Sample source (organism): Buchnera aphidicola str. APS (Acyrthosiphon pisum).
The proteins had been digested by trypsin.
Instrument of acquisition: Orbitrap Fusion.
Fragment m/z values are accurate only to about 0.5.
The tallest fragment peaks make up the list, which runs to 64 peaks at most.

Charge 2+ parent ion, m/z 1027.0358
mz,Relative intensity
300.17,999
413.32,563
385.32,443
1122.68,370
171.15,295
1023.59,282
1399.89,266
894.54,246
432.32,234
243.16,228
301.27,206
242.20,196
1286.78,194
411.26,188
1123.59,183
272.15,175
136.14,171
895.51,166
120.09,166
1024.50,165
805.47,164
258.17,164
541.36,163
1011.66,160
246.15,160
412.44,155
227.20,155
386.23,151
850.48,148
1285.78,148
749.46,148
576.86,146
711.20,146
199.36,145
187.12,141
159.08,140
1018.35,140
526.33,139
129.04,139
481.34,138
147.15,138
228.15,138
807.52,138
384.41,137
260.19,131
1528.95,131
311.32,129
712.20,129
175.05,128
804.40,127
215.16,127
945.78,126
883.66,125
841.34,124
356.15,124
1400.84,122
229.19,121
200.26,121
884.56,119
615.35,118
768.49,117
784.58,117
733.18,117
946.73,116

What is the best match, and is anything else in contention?
IGEIIQNYVESNNFSVVK (99%)

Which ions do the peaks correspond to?
* 120.09 = immonium F
* 136.14 = immonium Y
* 147.15 = y1
* 171.15 = b2
* 246.15 = y2
* 272.15 = a3
* 300.17 = b3
* 385.32 = a4
* 413.32 = b4
* 432.32 = y4
* 526.33 = b5
* 768.49 = b7
* 807.52 = y7
* 894.54 = y8
* 895.51 = y8 isotope
* 1018.35 = parent-H2O^2
* 1023.59 = y9
* 1024.50 = y9 isotope
* 1122.68 = y10
* 1123.59 = y10 isotope
* 1285.78 = y11
* 1399.89 = y12
* 1400.84 = y12 isotope

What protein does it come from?
Methionine aminopeptidase (map, P57324), residues 149 to 166.

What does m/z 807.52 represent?
The peak at m/z 807.52 is assigned to y7, which represents the last 7 residues (NNFSVVK), charge 1+.

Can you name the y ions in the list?
y1, y2, y4, y7, y8, y9, y10, y11 and y12.